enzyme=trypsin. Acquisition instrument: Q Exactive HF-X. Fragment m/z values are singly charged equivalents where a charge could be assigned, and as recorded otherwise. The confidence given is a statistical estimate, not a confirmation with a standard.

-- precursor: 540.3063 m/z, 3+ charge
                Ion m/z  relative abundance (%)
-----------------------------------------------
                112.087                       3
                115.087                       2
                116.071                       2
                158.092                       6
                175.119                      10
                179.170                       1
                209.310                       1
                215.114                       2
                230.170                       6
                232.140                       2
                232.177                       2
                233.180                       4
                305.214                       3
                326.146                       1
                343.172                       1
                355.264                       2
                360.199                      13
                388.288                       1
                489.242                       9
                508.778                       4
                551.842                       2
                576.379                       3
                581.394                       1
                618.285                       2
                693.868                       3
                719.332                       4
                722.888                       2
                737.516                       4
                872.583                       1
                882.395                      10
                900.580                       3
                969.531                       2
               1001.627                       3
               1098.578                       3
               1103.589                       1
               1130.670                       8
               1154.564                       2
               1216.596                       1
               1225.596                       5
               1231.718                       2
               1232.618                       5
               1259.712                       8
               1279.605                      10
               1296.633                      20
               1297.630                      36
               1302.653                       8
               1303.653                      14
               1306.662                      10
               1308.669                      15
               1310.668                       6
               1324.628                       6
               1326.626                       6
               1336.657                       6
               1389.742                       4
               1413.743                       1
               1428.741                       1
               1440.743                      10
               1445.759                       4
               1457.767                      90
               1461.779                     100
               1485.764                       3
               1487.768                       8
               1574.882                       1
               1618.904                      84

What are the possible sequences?
(tmtpro)-K(tmtpro)YTEEQGR (prob. 99%)

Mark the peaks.
p (1618.904); y3 (360.199); y1 (175.119); y7 (882.395); y4 (489.242); b5 (1259.712); b4 (1130.670); y1-17 (158.092); y6 (719.332); b1 (737.516); b3 (1001.627); b2 (900.580); whole tag (305.214); imm R-17 (112.087); y2 (232.140); y5 (618.285); y2-17 (215.114); a5 (1231.718); a2 (872.583); y3-17 (343.172)

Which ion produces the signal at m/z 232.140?
The peak at m/z 232.140 is the ion y2, which here means the last 2 residues (GR), charge 1+.

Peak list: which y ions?
y1, y2, y3, y4, y5, y6 and y7.